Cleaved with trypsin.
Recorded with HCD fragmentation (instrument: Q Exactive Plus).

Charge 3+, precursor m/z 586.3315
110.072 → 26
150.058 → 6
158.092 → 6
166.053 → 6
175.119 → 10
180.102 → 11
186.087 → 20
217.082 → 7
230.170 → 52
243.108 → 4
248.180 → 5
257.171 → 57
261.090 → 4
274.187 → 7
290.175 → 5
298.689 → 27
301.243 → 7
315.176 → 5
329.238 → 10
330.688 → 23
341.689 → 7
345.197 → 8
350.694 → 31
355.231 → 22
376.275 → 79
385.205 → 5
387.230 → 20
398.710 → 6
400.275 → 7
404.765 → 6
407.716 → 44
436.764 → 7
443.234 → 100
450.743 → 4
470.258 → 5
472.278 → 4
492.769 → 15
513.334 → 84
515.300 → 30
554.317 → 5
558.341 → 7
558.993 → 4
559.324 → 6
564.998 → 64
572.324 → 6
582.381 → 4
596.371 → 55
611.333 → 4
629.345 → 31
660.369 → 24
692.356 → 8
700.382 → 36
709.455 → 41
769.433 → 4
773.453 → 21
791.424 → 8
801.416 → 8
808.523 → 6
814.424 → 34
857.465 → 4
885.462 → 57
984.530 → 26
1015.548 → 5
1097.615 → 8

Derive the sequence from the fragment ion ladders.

Given a precursor m/z of 586.3315 and a charge of 3+, the neutral mass equals 1755.973 Da.

y ions read from the C-terminal end; the starting point is water plus a proton (19.018):
y1 376.275: +357.257 = K(+229.16)
y2 513.334: +137.059 = H
y3 660.369: +147.035 = M(+15.99)
y4 773.453: +113.084 = L/I
Whole peptide (MH+) minus the last y ion: 983.53 = a gap (residues unknown)

Take a proton (1.007) as the start and read the b series from the N-terminus:
b1 329.238: +328.231 = V with the terminal +229.16
b2 400.275: +71.037 = A
b3 515.300: +115.025 = D
b4 572.324: +57.024 = G
b5 629.345: +57.021 = G
b6 700.382: +71.037 = A
b7 814.424: +114.042 = N
b8 885.462: +71.038 = A
b9 984.530: +99.068 = V
b10 1097.615: +113.085 = L/I
From the final b ion to the whole peptide (MH+ minus water): 641.35 = a gap (residues unknown)

The matching sequence is [TMT6plex]-VADGGANAVLM[Oxidation]HK[TMT6plex], which has a calculated mass of 1755.971 Da. Caveat: nothing in these steps tells L from I.

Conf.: near certain
Peak annotations: 376.275 -> y1; 513.334 -> y2; 257.171 -> y2 2+; 660.369 -> y3; 330.688 -> y3 2+; 773.453 -> y4; 387.230 -> y4 2+; 436.764 -> y5 2+; 472.278 -> y6 2+; 329.238 -> b1; 400.275 -> b2; 515.300 -> b3; 572.324 -> b4; 629.345 -> b5; 700.382 -> b6; 814.424 -> b7; 885.462 -> b8; 984.530 -> b9; 1097.615 -> b10; 596.371 -> y3-CH4SO; 298.689 -> y3-CH4SO 2+; 709.455 -> y4-CH4SO; 355.231 -> y4-CH4SO 2+; 808.523 -> y5-CH4SO; 404.765 -> y5-CH4SO 2+; 554.317 -> b4-H2O; 611.333 -> b5-H2O; 301.243 -> a1; 857.465 -> a8; 564.998 -> parent-CH4SO 3+; 158.092 -> int(AN-CO); 186.087 -> int(AN); 243.108 -> int(GAN); 110.072 -> H immonium; 230.170 -> tag ion